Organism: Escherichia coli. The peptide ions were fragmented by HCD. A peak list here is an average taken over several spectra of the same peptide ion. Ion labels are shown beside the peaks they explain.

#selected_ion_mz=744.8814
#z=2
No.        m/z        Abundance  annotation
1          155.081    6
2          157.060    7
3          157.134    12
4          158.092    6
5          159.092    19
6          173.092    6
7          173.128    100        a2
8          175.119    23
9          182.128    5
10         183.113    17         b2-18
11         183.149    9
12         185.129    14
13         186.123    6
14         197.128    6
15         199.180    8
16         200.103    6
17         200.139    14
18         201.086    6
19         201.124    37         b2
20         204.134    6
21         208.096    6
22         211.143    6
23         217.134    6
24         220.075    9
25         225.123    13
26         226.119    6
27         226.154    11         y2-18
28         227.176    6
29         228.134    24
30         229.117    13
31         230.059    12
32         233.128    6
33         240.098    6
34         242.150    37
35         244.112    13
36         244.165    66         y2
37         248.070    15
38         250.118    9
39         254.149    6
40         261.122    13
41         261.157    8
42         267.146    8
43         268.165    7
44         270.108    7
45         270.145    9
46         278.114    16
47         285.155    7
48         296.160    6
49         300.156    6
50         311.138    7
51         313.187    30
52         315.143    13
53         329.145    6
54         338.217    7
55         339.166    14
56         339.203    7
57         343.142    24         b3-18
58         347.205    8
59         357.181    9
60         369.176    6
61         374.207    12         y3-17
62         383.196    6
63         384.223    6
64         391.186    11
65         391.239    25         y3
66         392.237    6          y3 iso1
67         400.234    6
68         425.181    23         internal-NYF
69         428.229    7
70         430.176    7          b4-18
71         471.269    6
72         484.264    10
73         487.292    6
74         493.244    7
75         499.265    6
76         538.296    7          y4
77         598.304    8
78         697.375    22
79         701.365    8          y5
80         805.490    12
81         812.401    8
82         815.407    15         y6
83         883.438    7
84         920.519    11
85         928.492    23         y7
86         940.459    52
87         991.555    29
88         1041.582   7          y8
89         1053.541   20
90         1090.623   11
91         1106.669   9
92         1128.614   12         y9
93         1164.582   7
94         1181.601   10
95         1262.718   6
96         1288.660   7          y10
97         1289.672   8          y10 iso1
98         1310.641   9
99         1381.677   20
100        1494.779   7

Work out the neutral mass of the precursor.
1487.748 Da, the result of (m/z minus 1.00728) times 2.

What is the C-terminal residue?
Lysine, symbol K.

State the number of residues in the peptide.
12 residues in total.

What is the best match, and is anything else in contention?
SLC[Carbamidomethyl]SIINYFFPK
Match confidence: 99%

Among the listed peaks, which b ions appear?
b2.

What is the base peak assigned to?
m/z 173.128, ion a2, the first 2 residues (SL), charge 1+, minus CO.